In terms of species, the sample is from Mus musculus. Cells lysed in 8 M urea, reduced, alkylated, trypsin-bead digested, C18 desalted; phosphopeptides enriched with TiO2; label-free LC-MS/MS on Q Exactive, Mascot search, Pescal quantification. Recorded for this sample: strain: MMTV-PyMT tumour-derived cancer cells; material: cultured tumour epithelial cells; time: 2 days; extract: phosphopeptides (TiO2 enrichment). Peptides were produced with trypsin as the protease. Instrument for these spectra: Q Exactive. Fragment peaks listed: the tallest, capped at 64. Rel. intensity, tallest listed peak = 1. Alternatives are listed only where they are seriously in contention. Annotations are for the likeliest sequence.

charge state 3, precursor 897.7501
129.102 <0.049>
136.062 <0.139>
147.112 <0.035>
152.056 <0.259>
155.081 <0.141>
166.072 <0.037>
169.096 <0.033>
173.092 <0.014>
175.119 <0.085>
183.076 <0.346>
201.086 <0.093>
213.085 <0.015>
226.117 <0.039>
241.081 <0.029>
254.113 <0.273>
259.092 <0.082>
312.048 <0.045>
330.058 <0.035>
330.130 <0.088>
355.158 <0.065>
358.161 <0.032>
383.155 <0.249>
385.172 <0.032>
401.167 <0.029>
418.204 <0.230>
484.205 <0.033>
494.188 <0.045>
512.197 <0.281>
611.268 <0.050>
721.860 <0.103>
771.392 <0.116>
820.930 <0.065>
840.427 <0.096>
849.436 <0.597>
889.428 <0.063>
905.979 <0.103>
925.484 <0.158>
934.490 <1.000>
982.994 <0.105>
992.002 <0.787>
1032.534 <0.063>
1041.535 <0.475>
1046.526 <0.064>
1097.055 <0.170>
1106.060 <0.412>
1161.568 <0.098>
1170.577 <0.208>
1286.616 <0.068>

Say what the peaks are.
175.119 y_1+
418.204 y_3+
889.428 y_8+
1286.616 y_11+
721.860 y_12++
771.392 y_13++
820.930 y_14++
849.436 y_15++
905.979 y_16++
934.490 y_17++
992.002 y_18++
1041.535 y_19++
1106.060 y_20++
1170.577 y_21++
840.427 y_15-H2O++
925.484 y_17-H2O++
982.994 y_18-H2O++
1032.534 y_19-H2O++
1097.055 y_20-H2O++
1161.568 y_21-H2O++
183.076 b_2-H3PO4+
254.113 b_3-H3PO4+
383.155 b_4-H3PO4+
512.197 b_5-H3PO4+
611.268 b_6-H3PO4+
173.092 int(AE-CO)
201.086 int(AE)
241.081 int(EE-H2O)
259.092 int(EE)
330.130 int(AEE)
358.161 int(EEV)
401.167 int(AAEE)

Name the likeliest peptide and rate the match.
(ac)-S(ph)AAEEVDGLGVVRPHYGSVLDNER
Conf.: 99%

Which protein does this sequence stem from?
Ras GTPase-activating-like protein IQGAP1 (Iqgap1, Q9JKF1), residues 2 to 25 (not unique: other genes encoding it, 1).

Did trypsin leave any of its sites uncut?
No missed cleavages.

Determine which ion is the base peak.
That peak, m/z 934.490, is y_17++: the last 17 residues (GLGVVRPHYGSVLDNER), charge 2+.